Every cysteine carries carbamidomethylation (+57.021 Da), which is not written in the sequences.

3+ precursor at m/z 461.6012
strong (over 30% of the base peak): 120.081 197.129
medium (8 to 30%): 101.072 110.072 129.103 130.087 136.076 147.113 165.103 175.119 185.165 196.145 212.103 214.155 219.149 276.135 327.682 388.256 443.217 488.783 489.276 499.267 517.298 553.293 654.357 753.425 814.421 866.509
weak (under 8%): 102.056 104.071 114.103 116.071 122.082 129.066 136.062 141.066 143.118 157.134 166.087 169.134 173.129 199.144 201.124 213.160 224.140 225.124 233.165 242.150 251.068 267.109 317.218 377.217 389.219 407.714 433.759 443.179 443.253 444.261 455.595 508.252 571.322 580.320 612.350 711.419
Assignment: QLFQLVHEAGLK, probability 99%
Mods: none
Monoisotopic mass: 1381.7718 Da
Bond coverage: 9 of 11
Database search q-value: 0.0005
Precursor neutral mass: 1381.782 Da
Residues whose order the peaks leave open: Q1-L2, G10-L11
Matched peaks: 147.113: y1, 317.218: y3, 388.256: y4, 517.298: y5, 654.357: y6, 327.682: y6(2+), 753.425: y7, 377.217: y7(2+), 866.509: y8, 433.759: y8(2+), 571.322: y10(2+), 242.150: b2, 389.219: b3, 129.103: y1-H2O, 130.087: y1-NH3, 488.783: y9-H2O(2+), 489.276: y9-NH3(2+), 224.140: b2-H2O, 225.124: b2-NH3, 499.267: b4-H2O, 612.350: b5-H2O, 711.419: b6-H2O, 553.293: b10-H2O(2+), 101.072: a1, 214.155: a2, 455.595: parent-H2O(3+), 129.066: AG internal, 185.165: LV-CO internal, 213.160: LV internal, 267.109: HE internal, 276.135: FQ internal, 102.056: imm. E, 110.072: imm. H, 120.081: imm. F

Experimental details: Palaeoproteomic analysis of the ground layer of canvas paintings from the Danish Golden Age, to identify the protein-based materials used. Samples from ten paintings were digested and measured by LC-MS/MS alongside laboratory blanks, and the data were also processed with a metabolomics workflow. The sample: material: painting ground layer (canvas). The peptides come from proteins digested with trypsin. Tandem mass spectra were obtained on Q Exactive HF by means of HCD fragmentation.